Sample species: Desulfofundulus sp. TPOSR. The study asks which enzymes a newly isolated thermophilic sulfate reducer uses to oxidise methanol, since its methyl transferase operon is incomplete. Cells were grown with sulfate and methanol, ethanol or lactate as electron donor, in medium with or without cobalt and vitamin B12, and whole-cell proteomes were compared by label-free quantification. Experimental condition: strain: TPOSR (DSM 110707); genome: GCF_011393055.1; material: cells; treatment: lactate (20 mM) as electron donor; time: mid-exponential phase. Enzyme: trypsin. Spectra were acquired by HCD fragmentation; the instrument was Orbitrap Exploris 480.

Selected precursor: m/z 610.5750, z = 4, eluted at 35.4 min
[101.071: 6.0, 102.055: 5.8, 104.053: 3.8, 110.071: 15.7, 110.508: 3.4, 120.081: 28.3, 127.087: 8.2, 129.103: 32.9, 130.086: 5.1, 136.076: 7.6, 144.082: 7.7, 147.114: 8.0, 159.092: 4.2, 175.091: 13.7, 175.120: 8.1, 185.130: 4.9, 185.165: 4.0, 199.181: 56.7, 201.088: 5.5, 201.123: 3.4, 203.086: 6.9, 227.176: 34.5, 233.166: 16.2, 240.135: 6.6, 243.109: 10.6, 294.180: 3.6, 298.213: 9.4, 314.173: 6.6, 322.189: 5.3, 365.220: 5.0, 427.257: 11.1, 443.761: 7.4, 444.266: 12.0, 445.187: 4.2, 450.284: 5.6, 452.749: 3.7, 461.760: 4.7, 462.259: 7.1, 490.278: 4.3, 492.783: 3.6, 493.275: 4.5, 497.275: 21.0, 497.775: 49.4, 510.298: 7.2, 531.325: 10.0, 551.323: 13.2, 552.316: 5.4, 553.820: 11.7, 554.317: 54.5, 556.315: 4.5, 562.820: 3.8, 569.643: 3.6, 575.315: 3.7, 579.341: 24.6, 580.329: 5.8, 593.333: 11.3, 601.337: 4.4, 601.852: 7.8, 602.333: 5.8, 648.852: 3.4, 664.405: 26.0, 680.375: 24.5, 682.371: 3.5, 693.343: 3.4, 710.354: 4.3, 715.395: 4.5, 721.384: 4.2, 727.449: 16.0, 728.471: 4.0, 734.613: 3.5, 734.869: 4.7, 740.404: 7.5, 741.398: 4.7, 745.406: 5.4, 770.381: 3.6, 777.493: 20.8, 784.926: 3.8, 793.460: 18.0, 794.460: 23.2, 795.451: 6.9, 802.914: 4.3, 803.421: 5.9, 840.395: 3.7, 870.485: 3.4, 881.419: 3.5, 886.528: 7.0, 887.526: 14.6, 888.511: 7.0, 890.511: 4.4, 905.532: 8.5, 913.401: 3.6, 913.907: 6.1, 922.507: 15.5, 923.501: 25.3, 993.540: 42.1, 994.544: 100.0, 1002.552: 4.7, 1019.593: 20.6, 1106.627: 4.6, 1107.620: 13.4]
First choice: QVLPNPWDNVEEKYPVGSIVR
Certainty: very likely
Monoisotopic mass: 2438.2594 Da
Bond coverage: 7 of 20
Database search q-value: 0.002
Order not shown by the fragments: Q1-N5, P6-W7, N9-K13, P15-V16, G17-V20
Peak assignments: y1 +R (175.120), y5 (531.325), y7 +PV (727.449), y8 +Y (890.511), y13++ (745.406), y13+++ (497.275), y14++ +D (802.914), b5 (552.316), a1 (101.071), immonium E (102.055), immonium Y (136.076), immonium W (159.092), y14++ isotope (803.421)